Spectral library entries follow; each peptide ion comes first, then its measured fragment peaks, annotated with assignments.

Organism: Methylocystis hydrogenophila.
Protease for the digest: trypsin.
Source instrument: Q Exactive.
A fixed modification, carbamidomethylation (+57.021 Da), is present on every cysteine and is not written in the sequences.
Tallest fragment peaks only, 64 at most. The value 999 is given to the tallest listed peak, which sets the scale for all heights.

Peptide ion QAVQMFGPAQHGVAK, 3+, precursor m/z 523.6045
110.07 97 Imm-H
117.10 77
120.08 999 Imm-F
127.09 108 GP-CO internal
129.10 240 y1-H2O
130.09 213 y1-NH3
147.11 259 y1
154.10 105
155.08 356 GP internal
167.08 105
172.11 240 a2
182.09 193 b2-H2O
183.08 82 b2-NH3
184.11 77
200.10 247 b2
205.10 58 FG internal
218.15 338 y2
228.13 386 VQ internal
232.11 90 QM-CO internal
251.12 217
254.15 180
260.11 75 QM internal
281.16 98 b3-H2O
282.14 290 b3-NH3
297.16 60 PAQ internal
299.17 329 b3
336.14 58 MFG internal
359.17 70 VQM internal
374.24 282 y4
390.15 62
395.72 75 y8-NH3++
404.23 789 y8++
409.22 390 b4-H2O
410.20 316 b4-NH3
418.21 105
424.23 60 y9-NH3++
427.23 92 b4
432.74 913 y9++
491.23 90 PAQHG internal
506.27 431 y10++
511.30 384 y5
512.27 80
517.60 222 p-H2O+++
540.26 444 b5-H2O
541.25 173
558.27 82 b5
571.79 184 y11++
590.30 96 PAQHGV internal
617.79 117 b12-H2O++
622.33 122 y6-NH3
626.82 173
627.31 395 y12-NH3++
639.36 185 y6
647.33 112
661.34 75
667.33 60 b13-H2O++
687.33 108 b6-H2O
710.39 292 y7
718.36 113
744.35 264 b7-H2O
807.45 422 y8
864.47 683 y9
1011.54 343 y10
1142.58 138 y11
Confidence: high, 99%